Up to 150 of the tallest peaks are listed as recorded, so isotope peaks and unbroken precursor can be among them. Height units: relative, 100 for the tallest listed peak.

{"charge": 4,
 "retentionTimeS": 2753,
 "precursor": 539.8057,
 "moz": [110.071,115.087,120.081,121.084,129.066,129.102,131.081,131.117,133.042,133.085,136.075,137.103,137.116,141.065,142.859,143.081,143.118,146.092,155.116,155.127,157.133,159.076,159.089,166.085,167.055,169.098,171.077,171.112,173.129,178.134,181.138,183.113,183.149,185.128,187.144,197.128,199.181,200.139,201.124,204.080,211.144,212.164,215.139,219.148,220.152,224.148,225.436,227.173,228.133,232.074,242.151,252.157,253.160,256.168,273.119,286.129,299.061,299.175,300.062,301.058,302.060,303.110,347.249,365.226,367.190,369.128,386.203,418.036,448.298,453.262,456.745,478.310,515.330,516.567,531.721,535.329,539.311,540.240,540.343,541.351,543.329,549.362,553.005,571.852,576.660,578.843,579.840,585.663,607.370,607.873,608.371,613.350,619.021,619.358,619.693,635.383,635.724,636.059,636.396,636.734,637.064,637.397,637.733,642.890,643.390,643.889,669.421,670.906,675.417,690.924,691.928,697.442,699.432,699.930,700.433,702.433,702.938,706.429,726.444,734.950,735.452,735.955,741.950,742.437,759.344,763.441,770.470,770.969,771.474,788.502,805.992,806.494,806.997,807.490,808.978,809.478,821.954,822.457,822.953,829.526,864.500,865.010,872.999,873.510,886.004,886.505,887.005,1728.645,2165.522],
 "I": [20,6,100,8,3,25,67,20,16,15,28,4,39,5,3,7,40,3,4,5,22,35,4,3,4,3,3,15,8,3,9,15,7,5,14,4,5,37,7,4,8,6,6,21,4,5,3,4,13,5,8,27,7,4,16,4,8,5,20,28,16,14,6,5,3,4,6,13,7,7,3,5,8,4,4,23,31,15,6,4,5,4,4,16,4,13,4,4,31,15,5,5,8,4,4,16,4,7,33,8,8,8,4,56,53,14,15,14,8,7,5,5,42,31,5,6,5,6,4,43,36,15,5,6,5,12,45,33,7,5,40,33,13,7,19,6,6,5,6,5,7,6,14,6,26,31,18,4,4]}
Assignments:
129.102  y1-H2O+
131.081  y2++
133.042  Imm-C(cam)
141.065  b2-H2O+
159.076  b2+
273.119  b3+
303.110  C(cam)AA internal
386.203  b4+
571.852  y9++
607.370  y10++
607.873  y10++ iso1
608.371  y10++ iso2
642.890  y11++
643.390  y11++ iso1
643.889  y11++ iso2
690.924  y12-NH3++
699.432  y12++
699.930  y12++ iso1
700.433  y12++ iso2
734.950  y13++
735.452  y13++ iso1
735.955  y13++ iso2
759.344  b8+
770.470  y14++
770.969  y14++ iso1
771.474  y14++ iso2
805.992  y15++
806.494  y15++ iso1
806.997  y15++ iso2
886.004  y16++
886.505  y16++ iso1
887.005  y16++ iso2
Assignment: SANLC(cam)AAALAAILTRLRENK
How sure: near certain
Modifications: carbamidomethylation on C5
Formula: C91H162N30O28S
Calculated mass: 2155.1896 Da
Precursor mass error: +1.9 ppm
Share of listed intensity explained: 41%
Source protein: Hexokinase HKDC1 (HKDC1, Q2TB90)
Location: 382-401
Neutral mass: 2155.194 Da
Order not shown by the fragments: S1-A2, I12-E18, N19-K20

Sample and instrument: Source species: Homo sapiens. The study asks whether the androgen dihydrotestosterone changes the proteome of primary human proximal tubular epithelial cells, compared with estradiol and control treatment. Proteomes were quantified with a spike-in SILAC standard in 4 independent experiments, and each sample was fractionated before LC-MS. Recorded for this sample: material: primary proximal tubular epithelial cells; method: SILAC spike-in (heavy reference), Q Exactive. The spectra were recorded with HCD fragmentation.